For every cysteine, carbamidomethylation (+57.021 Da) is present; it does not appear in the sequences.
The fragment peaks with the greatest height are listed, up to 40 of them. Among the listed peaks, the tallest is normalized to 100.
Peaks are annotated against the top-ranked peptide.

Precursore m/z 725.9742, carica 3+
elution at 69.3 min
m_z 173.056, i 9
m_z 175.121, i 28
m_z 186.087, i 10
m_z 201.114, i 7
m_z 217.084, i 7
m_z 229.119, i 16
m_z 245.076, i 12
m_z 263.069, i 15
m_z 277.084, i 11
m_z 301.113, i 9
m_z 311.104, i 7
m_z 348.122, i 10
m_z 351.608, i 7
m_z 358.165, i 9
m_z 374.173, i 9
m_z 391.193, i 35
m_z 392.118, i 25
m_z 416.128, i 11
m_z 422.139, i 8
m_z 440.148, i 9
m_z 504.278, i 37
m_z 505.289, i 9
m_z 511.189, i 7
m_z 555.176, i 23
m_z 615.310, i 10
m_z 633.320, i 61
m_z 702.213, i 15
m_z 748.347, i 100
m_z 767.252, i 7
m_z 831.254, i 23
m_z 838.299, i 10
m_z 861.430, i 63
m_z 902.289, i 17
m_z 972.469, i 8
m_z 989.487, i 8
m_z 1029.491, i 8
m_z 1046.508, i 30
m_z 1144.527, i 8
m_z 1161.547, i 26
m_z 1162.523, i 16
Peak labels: 173.056 int(DG), 175.121 y1, 186.087 int(GQ), 217.084 int(SE), 229.119 int(LD), 245.076 int(DE), 263.069 b2, 277.084 int(M[Oxidation]E), 301.113 int(DGQ), 311.104 int(YM[Oxidation]), 348.122 int(M[Oxidation]EA), 391.193 y3, 422.139 int(EYM[Oxidation]-H2O), 440.148 int(EYM[Oxidation]), 504.278 y4, 511.189 int(YM[Oxidation]EA), 555.176 b4, 615.310 y5-H2O, 633.320 y5, 702.213 b5, 748.347 y6, 767.252 b6-CH4SO, 831.254 b6, 861.430 y7, 902.289 b7, 972.469 y8-NH3, 989.487 y8, 1029.491 y9-NH3, 1046.508 y9, 1161.547 y10
ID: M[Oxidation]DEYM[Oxidation]EALDGQLDEISER
Chance of being right: 0.99
Chemical formula: C88H138N22O38S2 | Theoretical neutral mass: 2174.8984 Da | Share of listed intensity explained: 85% | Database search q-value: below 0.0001 | Protein: Non-heme iron-containing ferritin (SPD_1402, A0A0H2ZMB7) | Residues: 63-80 | Neutral mass: 2174.901 Da | Order taken from the database: M1-D2, E3-Y4, S16-E17

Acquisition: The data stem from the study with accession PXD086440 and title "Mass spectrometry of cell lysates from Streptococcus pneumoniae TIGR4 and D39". Species listed for the study: Streptococcus pneumoniae TIGR4 and Streptococcus pneumoniae D39. Recorded for this sample: strain: D39; genotype: wild type; material: cell lysate; extract: size-exclusion fractions 4-5, >10 kDa, SDS-PAGE band. Digestion: trypsin. Acquisition was done on Q Exactive HF.